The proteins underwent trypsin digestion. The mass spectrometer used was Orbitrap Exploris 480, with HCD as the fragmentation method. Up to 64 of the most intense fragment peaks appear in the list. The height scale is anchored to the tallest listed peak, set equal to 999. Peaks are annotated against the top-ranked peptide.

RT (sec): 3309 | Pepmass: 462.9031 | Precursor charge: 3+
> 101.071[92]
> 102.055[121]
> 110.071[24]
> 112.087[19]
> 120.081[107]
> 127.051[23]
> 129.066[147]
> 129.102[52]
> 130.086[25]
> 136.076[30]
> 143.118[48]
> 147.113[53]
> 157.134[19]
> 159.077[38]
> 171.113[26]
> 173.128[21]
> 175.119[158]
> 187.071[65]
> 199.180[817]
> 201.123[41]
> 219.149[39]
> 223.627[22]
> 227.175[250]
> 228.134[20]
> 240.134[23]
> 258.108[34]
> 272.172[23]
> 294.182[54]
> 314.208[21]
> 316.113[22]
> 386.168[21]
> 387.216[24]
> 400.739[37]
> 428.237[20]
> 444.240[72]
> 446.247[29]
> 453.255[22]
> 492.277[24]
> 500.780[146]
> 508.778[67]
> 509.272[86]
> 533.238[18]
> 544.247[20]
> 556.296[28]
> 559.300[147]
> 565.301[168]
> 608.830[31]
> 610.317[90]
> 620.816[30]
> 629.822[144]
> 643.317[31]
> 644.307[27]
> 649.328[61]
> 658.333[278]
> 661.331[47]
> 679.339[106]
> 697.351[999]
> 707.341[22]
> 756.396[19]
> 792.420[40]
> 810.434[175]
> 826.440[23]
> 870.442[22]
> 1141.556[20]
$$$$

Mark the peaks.
y11 2+ 658.33
y9 2+ 565.30
y1 175.12
b2 129.07
y8 2+ 500.78
y10 2+ 629.82
immonium E 102.06
a2 101.07
y7 2+ 444.24
y11-H2O 2+ 649.33
b3 258.11
y5-NH3 643.32
y10-H2O 2+ 620.82
y3 446.25
y9-H2O 2+ 556.30
y6 2+ 387.22
y7-NH3 870.44
y3 2+ 223.63
internal GEE 316.11
y4-NH3 544.25
y3-H2O 428.24
y6-NH3 756.40
immonium R-NH3 112.09

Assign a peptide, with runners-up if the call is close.
AGEELNLVDRDR
Confidence: 99%
Looks chimeric with: LLSTGGTFK (2+, m/z 462.26): y1 147.11, b2 227.18, y2 294.18, b3 314.21, y5 509.27, y6 610.32, y7 697.35, y8 810.43